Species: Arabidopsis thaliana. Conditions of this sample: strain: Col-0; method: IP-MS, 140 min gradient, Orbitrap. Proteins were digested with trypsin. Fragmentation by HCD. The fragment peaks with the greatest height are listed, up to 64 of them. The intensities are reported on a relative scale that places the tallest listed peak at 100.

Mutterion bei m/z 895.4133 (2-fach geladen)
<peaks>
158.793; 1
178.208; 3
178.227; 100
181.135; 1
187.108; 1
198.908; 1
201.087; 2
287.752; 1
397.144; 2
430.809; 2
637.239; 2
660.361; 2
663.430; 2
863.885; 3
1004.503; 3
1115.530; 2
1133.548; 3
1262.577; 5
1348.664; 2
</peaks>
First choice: ENNGLEESQEAGQEKK (90%)
Mods: none; Precursor mass error: -0.3 ppm; Backbone bonds with an ion: 4 of 15; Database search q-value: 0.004; Residues the ladder does not order: E1-L5, S8-E10, A11-K16
Explained peaks: 660.361 y6, 1004.503 y9, 1133.548 y10, 1262.577 y11, 1115.530 y10-H2O, 397.144 b4-H2O